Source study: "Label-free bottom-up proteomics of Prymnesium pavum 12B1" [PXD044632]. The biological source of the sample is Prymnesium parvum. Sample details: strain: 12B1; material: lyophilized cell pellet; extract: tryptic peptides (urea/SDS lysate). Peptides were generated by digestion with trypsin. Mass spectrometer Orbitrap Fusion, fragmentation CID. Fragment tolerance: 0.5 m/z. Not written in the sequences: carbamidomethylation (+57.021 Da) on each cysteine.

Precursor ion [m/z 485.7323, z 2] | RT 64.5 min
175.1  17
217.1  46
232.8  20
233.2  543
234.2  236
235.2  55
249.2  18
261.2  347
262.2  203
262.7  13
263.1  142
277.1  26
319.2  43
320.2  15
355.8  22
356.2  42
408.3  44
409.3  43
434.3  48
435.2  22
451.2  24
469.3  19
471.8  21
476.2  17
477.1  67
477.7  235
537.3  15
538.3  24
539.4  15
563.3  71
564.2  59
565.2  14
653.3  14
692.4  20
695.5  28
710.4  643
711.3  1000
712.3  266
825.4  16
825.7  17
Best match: FIFEDGSR - 0.99
Bond coverage: 6 of 7
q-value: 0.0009
From protein: phosphoglucomutase (alpha-D-glucose-1,6-bisphosphate-dependent) (AB1Y20_004914, A0AB34J0L0)
Position in protein: 535-542
Precursor neutral mass: 969.450 Da
Order taken from the database: F1-I2
Fragment matches: 175.1 [y1] | 262.2 [y2] | 319.2 [y3] | 434.3 [y4] | 563.3 [y5] | 710.4 [y6] | 355.8 [y6(2+)] | 261.2 [b2] | 408.3 [b3] | 537.3 [b4] | 233.2 [a2] | 477.7 [parent-17(2+)]